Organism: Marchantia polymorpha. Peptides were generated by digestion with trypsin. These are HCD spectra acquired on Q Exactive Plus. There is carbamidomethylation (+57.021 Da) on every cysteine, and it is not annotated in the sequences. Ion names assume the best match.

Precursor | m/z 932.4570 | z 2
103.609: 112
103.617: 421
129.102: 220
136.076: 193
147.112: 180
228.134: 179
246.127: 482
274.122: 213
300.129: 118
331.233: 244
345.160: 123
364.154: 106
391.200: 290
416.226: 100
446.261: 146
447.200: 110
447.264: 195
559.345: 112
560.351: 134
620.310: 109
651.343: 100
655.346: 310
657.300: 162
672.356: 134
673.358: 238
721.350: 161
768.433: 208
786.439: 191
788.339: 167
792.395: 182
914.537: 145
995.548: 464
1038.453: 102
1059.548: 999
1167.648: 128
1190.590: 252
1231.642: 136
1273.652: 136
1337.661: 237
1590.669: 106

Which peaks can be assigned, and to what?
129.102 [y1-18], 147.112 [y1], 228.134 [b2], 300.129 [internal NGQ], 391.200 [y3], 447.200 [internal NGQF], 620.310 [y6], 657.300 [b6-17], 721.350 [y7], 788.339 [b7-17], 792.395 [y8], 995.548 [y11-64], 1059.548 [y11], 1190.590 [y12], 1273.652 [y13-64], 1337.661 [y13]

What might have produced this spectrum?
LNNGQFMPAVATGTAPM(+15.99)K (high, 99%)

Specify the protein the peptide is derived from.
NADP-dependent oxidoreductase domain-containing protein (AXG93_369s1240, A0A176VSN9), residues 12 to 29.

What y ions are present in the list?
y1, y3, y6, y7, y8, y11, y12 and y13.

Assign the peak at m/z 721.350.
The peak at m/z 721.350 belongs to y7, i.e. the last 7 residues (TGTAPMK), charge 1+.

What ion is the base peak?
That peak, m/z 1059.548, is y11: the last 11 residues (PAVATGTAPMK), charge 1+.